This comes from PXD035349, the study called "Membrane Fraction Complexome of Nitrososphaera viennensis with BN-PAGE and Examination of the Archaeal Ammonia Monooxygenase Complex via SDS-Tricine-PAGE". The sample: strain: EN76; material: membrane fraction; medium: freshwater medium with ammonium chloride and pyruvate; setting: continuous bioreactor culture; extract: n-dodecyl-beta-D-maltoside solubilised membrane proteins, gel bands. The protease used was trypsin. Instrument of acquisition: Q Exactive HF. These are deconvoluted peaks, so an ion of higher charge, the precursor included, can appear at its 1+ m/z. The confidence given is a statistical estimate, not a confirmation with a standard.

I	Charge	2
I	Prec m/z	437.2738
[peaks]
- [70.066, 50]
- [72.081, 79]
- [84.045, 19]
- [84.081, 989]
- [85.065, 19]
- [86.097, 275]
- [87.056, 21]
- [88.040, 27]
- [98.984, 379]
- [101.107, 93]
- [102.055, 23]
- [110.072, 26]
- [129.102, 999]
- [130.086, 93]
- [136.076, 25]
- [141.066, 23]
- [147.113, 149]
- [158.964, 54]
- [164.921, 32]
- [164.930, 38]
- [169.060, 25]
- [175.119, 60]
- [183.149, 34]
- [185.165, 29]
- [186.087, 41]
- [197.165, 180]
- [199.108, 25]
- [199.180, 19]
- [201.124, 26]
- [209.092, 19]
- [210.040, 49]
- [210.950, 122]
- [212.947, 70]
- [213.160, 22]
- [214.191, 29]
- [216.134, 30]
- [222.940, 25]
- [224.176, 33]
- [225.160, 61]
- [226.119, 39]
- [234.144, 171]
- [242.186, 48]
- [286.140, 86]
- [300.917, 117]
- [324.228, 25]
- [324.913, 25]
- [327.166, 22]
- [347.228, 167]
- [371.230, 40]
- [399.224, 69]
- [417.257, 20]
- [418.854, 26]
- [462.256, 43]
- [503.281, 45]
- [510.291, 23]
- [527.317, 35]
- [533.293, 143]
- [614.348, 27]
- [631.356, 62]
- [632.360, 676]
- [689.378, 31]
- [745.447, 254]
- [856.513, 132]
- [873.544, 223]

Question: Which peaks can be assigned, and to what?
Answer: y1 +K 147.113, y2 +S 234.144, y3 +L 347.228, y4 +D 462.256, y5 +A 533.293, y6 +V 632.360, y7 +I 745.447, b2 +KI 242.186, b5 +VAD 527.317, y1-H2O 129.102, y1-NH3 130.086, y2-H2O 216.134, y6-H2O 614.348, b2-H2O 224.176, b2-NH3 225.160, b3-NH3 324.228, b5-NH3 510.291, a1 101.107, a2 214.191, prec 873.544, int. VAD 286.140, int. IVAD 399.224, imm. V 72.081, imm. K-NH3 84.081, imm. L/I 86.097, imm. D 88.040

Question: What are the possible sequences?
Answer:
- KIVADLSK | 99%

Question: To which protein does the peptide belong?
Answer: A-type ATP synthase subunit E (atpE, A0A060HIZ5), residues 140 to 147.

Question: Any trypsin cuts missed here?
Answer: 1 missed: after K1.